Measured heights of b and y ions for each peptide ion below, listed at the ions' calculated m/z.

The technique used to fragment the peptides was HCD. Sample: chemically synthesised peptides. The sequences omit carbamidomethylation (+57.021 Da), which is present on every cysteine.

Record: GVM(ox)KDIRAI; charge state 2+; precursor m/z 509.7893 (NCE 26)
MZ=132.102, rel_int=18, label=y1
MZ=157.097, rel_int=130, label=b2
MZ=304.133, rel_int=207, label=b3
MZ=359.240, rel_int=72, label=y3
MZ=408.723, rel_int=108, label=b7 2+
MZ=431.744, rel_int=1000, label=y7 2+
MZ=444.242, rel_int=90, label=b8 2+
MZ=472.324, rel_int=566, label=y4
MZ=481.279, rel_int=56, label=y8 2+
MZ=547.254, rel_int=322, label=b5
MZ=587.351, rel_int=342, label=y5
MZ=660.339, rel_int=33, label=b6
MZ=715.446, rel_int=336, label=y6
MZ=862.482, rel_int=182, label=y7

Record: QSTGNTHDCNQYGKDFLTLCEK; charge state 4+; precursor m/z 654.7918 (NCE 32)
MZ=147.113, rel_int=252, label=y1
MZ=216.098, rel_int=86, label=b2
MZ=276.155, rel_int=122, label=y2
MZ=325.663, rel_int=45, label=y5 2+
MZ=436.186, rel_int=406, label=y3
MZ=549.270, rel_int=271, label=y4
MZ=558.212, rel_int=49, label=b10 2+
MZ=605.810, rel_int=146, label=y10 2+
MZ=650.318, rel_int=1000, label=y5
MZ=676.637, rel_int=73, label=y16 3+
MZ=687.342, rel_int=219, label=y11 2+
MZ=710.319, rel_int=61, label=y17 3+
MZ=751.371, rel_int=65, label=y12 2+
MZ=763.402, rel_int=358, label=y6
MZ=767.341, rel_int=279, label=y19 3+
MZ=796.331, rel_int=391, label=b14 2+
MZ=801.023, rel_int=146, label=y20 3+
MZ=808.393, rel_int=87, label=y13 2+
MZ=888.408, rel_int=104, label=y14 2+
MZ=910.470, rel_int=236, label=y7
MZ=945.922, rel_int=89, label=y15 2+
MZ=1014.451, rel_int=121, label=y16 2+
MZ=1025.497, rel_int=340, label=y8
MZ=1210.614, rel_int=184, label=y10

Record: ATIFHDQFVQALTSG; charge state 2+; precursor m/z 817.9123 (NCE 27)
MZ=163.071, rel_int=233, label=y2
MZ=173.092, rel_int=55, label=b2
MZ=264.119, rel_int=536, label=y3
MZ=286.176, rel_int=209, label=b3
MZ=377.203, rel_int=126, label=y4
MZ=448.240, rel_int=91, label=y5
MZ=480.732, rel_int=116, label=b8 2+
MZ=530.267, rel_int=294, label=b9 2+
MZ=570.303, rel_int=86, label=b5
MZ=576.299, rel_int=102, label=y6
MZ=594.296, rel_int=859, label=b10 2+
MZ=629.814, rel_int=1000, label=b11 2+
MZ=675.367, rel_int=28, label=y7
MZ=685.330, rel_int=109, label=b6
MZ=686.356, rel_int=114, label=b12 2+
MZ=736.880, rel_int=390, label=b13 2+
MZ=813.389, rel_int=192, label=b7
MZ=960.457, rel_int=500, label=b8
MZ=1059.526, rel_int=723, label=b9
MZ=1187.584, rel_int=438, label=b10
MZ=1258.621, rel_int=638, label=b11
MZ=1371.706, rel_int=293, label=b12

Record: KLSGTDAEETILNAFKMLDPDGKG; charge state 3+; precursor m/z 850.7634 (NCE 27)
MZ=204.134, rel_int=58, label=y2
MZ=242.186, rel_int=76, label=b2
MZ=261.156, rel_int=271, label=y3
MZ=329.218, rel_int=65, label=b3
MZ=473.235, rel_int=896, label=y5
MZ=516.746, rel_int=64, label=b10 2+
MZ=554.279, rel_int=56, label=y10 2+
MZ=573.288, rel_int=47, label=b11 2+
MZ=588.262, rel_int=104, label=y6
MZ=589.797, rel_int=37, label=y11 2+
MZ=602.314, rel_int=77, label=b6
MZ=629.830, rel_int=36, label=b12 2+
MZ=646.819, rel_int=48, label=y12 2+
MZ=686.851, rel_int=52, label=b13 2+
MZ=701.346, rel_int=50, label=y7
MZ=703.361, rel_int=114, label=y13 2+
MZ=722.370, rel_int=151, label=b14 2+
MZ=832.387, rel_int=178, label=y8
MZ=874.948, rel_int=37, label=y16 2+
MZ=925.472, rel_int=57, label=b17 2+
MZ=931.437, rel_int=76, label=b9
MZ=939.469, rel_int=39, label=y17 2+
MZ=960.482, rel_int=95, label=y9
MZ=974.988, rel_int=73, label=y18 2+
MZ=982.014, rel_int=103, label=b18 2+
MZ=1032.484, rel_int=124, label=b10
MZ=1032.501, rel_int=124, label=y19 2+
MZ=1039.527, rel_int=1000, label=b19 2+
MZ=1107.550, rel_int=53, label=y10
MZ=1145.567, rel_int=258, label=b21 2+
MZ=1145.568, rel_int=258, label=b11
MZ=1155.052, rel_int=252, label=y22 2+
MZ=1174.078, rel_int=77, label=b22 2+
MZ=1211.594, rel_int=142, label=y23 2+
MZ=1258.652, rel_int=48, label=b12
MZ=1292.630, rel_int=56, label=y12
MZ=1443.733, rel_int=42, label=b14

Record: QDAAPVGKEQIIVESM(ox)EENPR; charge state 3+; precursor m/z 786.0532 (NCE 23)
MZ=244.093, rel_int=190, label=b2
MZ=272.172, rel_int=414, label=y2
MZ=315.130, rel_int=253, label=b3
MZ=386.167, rel_int=429, label=b4
MZ=386.215, rel_int=185, label=y3
MZ=439.687, rel_int=102, label=y7 2+
MZ=504.209, rel_int=27, label=y8 2+
MZ=512.757, rel_int=128, label=b10 2+
MZ=515.257, rel_int=103, label=y4
MZ=553.743, rel_int=113, label=y9 2+
MZ=569.299, rel_int=350, label=b11 2+
MZ=582.288, rel_int=113, label=b6
MZ=610.285, rel_int=107, label=y10 2+
MZ=625.841, rel_int=262, label=b12 2+
MZ=644.300, rel_int=185, label=y5
MZ=675.375, rel_int=163, label=b13 2+
MZ=767.405, rel_int=48, label=b8
MZ=783.412, rel_int=34, label=b15 2+
MZ=791.335, rel_int=192, label=y6
MZ=878.367, rel_int=541, label=y7
MZ=887.936, rel_int=130, label=y15 2+
MZ=921.451, rel_int=68, label=b17 2+
MZ=937.470, rel_int=47, label=y16 2+
MZ=985.996, rel_int=1000, label=y17 2+
MZ=1007.410, rel_int=574, label=y8
MZ=1021.515, rel_int=172, label=y18 2+
MZ=1024.506, rel_int=71, label=b10
MZ=1042.994, rel_int=93, label=b19 2+
MZ=1057.033, rel_int=178, label=y19 2+
MZ=1106.478, rel_int=523, label=y9
MZ=1114.547, rel_int=68, label=y20 2+
MZ=1137.590, rel_int=140, label=b11
MZ=1219.562, rel_int=148, label=y10
MZ=1250.674, rel_int=103, label=b12
MZ=1349.742, rel_int=62, label=b13
MZ=1460.705, rel_int=35, label=y12